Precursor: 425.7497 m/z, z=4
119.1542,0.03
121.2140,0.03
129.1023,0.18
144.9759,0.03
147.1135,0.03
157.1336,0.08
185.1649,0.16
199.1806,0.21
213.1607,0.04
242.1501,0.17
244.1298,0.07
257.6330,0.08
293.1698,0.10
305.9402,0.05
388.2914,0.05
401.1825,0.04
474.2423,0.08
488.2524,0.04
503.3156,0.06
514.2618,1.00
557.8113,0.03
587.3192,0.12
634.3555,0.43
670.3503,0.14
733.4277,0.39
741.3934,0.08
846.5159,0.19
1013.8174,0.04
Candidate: IREDVGAIIVMDKIK
Reliability: 0.99
Modified residues: none | Molecular formula: C75H134N20O22S | Matched intensity: 79% | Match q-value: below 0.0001 | Protein: Putative Sm-like ribonucleoprotein, core (Modular protein) (NVIE_022540, A0A060HMY4) | Protein's organism: Nitrososphaera viennensis | Precursor neutral mass: 1698.970 Da | Stretches of unproven order: I1-D4, V5-G6, K13-I14
Annotation:
* 147.1135 = y1 +K
* 388.2914 = y3 +KI
* 503.3156 = y4 +D
* 634.3555 = y5 +M
* 733.4277 = y6 +V
* 846.5159 = y7 +I
* 514.2618 = b4
* 257.6330 = b4^2
* 670.3503 = b6 +VG
* 741.3934 = b7 +A
* 129.1023 = y1-18
* 185.1649 = internal IV-28
* 213.1607 = internal IV
* 242.1501 = internal GAI
* 244.1298 = internal DK
* 488.2524 = internal MDKI

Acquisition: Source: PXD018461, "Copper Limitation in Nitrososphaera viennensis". The specimen is from Nitrososphaera viennensis EN76. Experimental condition: strain: EN76; material: cells; treatment: copper limitation (TETA chelator); time: 13 days; extract: TRIzol protein extract. The proteins underwent trypsin digestion. The spectra were recorded on Q Exactive Plus. Peaks come from MaxQuant's processed lists, in which most multiply charged fragments are given as 1+.